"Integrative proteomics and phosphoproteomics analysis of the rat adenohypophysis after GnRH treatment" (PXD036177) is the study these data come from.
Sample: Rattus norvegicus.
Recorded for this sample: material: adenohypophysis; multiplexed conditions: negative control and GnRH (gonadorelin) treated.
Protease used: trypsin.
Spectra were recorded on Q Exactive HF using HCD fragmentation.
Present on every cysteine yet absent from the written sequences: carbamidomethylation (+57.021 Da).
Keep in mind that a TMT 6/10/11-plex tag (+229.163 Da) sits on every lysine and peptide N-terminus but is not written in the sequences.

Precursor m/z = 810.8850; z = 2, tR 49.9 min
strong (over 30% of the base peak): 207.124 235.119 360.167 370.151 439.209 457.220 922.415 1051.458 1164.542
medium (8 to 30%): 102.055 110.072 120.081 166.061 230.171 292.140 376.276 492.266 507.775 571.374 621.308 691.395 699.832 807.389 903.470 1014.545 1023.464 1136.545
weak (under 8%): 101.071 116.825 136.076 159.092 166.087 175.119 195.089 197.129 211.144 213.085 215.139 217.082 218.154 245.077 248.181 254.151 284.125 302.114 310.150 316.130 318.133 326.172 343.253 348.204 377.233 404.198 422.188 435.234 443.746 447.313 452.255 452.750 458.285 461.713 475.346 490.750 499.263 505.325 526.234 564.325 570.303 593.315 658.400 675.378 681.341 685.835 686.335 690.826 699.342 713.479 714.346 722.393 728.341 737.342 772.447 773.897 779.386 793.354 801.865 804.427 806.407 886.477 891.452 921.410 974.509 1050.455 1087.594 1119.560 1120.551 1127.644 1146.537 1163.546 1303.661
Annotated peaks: y(1) +F at 166.087, y(3) +HG at 360.167, y(4) +P at 457.220, y(5) +L at 570.303, y(6) +E at 699.342, b(2) +FD at 492.266, b(3) +E at 621.308, b(4) +W at 807.389, b(5) +D at 922.415, b(6) +E at 1051.458, b(7) +L at 1164.542, b(9)^2 +PH at 699.832, b(10)^2 +G at 728.341, y(4)-18 at 439.209, y(6)-18 at 681.341, b(7)-18 at 1146.537, b(9)-18^2 at 690.826, a(3) at 593.315, a(6) at 1023.464, a(7) at 1136.545, internal-HG at 195.089, internal-PH-28 at 207.124, internal-LP at 211.144, internal-DE-28 at 217.082, internal-PH at 235.119, internal-DE at 245.077, internal-PHG at 292.140, internal-WD at 302.114, internal-EW at 316.130, internal-LPH at 348.204, imm(E) at 102.055, imm(H) at 110.072, imm(F) at 120.081, imm(W) at 159.092, intact tag at 230.171
What it could be:
* FDEWDELPHGF: 99%
Modifications: only the fixed ones; Calculated monoisotopic mass: 1619.7459 Da; Error: +5.9 ppm; Matched intensity: 65%; Bonds covered: 9 of 10; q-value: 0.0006; Cleavage: one end was not made by the enzyme; Order taken from the database: F1-D2